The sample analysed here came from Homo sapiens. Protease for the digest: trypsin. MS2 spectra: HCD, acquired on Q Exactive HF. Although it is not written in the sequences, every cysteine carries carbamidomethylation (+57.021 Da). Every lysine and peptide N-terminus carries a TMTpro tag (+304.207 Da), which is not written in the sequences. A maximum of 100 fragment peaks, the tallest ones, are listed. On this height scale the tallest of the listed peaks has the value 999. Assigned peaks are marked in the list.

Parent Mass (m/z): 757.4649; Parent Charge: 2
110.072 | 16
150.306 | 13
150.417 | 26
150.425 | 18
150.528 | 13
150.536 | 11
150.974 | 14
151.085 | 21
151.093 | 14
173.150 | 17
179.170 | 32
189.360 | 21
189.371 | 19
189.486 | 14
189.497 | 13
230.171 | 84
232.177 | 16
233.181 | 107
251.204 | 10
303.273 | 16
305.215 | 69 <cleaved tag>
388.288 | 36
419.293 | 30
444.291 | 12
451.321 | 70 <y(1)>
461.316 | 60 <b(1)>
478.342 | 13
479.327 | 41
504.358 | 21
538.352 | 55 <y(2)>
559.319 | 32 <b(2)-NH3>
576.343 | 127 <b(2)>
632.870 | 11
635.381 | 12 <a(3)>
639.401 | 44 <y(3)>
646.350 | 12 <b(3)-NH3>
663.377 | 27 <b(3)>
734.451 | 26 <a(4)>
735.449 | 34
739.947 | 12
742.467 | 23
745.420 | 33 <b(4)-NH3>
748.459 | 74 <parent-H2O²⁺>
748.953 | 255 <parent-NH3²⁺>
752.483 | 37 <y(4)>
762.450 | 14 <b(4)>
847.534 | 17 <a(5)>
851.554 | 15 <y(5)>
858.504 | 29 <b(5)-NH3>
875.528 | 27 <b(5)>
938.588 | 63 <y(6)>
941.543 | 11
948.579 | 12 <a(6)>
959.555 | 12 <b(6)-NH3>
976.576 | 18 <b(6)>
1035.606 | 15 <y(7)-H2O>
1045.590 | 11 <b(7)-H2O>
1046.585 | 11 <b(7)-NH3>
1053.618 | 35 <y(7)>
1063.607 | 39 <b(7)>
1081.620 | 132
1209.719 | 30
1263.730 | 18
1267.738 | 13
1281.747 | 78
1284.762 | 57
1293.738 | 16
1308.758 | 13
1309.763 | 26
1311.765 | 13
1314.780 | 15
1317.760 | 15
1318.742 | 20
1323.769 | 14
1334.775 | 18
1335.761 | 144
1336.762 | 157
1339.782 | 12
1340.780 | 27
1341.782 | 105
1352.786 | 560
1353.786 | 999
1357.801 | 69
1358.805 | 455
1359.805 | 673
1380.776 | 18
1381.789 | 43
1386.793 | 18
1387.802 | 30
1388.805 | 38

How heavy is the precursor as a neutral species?
Subtract 1.00728 from the m/z and multiply the result by 2: 1512.915 Da.

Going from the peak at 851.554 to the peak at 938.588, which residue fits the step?
Observed difference: 87.034. Matching residue: serine (S). Residue mass: 87.032.

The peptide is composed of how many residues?
8 amino acid residues.

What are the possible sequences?
RDSVLTSK
ID confidence: 0.99

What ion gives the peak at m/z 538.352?
That's y(2) at m/z 538.352, in other words the last 2 residues (SK), charge 1+.